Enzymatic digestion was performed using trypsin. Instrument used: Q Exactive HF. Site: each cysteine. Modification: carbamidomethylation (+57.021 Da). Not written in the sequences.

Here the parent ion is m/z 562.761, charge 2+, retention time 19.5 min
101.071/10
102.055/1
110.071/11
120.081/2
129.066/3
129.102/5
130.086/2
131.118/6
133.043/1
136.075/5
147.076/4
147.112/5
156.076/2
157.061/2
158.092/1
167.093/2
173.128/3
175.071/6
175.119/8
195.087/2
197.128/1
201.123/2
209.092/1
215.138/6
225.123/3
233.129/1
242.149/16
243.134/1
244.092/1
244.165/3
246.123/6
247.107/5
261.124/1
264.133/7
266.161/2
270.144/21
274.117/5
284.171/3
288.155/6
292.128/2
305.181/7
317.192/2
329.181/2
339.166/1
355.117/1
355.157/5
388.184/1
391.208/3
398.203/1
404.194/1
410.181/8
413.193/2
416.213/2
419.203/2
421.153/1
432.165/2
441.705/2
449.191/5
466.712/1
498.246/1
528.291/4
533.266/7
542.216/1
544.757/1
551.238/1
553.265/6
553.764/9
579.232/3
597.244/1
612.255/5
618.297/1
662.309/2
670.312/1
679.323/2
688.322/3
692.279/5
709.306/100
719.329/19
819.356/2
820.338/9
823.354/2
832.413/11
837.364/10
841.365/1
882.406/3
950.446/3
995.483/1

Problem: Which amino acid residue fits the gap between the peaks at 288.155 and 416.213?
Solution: The residue mass of glutamine (Q) is 128.059, which matches the gap of 128.058.

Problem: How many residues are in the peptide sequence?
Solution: Number of residues: 9.

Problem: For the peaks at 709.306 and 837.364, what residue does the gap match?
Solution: With a residue mass of 128.059, glutamine (Q) matches the gap of 128.058.

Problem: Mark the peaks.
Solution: 175.119 = y1 | 449.191 = y3 | 612.255 = y4 | 709.306 = y5 | 355.157 = y5^2+ | 837.364 = y6 | 950.446 = y7 | 175.071 = b2 | 288.155 = b3 | 416.213 = b4 | 158.092 = y1-NH3 | 432.165 = y3-NH3 | 692.279 = y5-NH3 | 820.338 = y6-NH3 | 157.061 = b2-H2O | 270.144 = b3-H2O | 398.203 = b4-H2O | 147.076 = a2 | 173.128 = int. SL-CO | 201.123 = int. SL | 233.129 = int. PY-CO | 242.149 = int. LQ | 261.124 = int. PY | 329.181 = int. SLQ | 421.153 = int. PYC | 101.071 = Imm-Q | 133.043 = Imm-C(cam) | 136.075 = Imm-Y

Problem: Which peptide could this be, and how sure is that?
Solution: {"SSLQPYCNR": 0.99}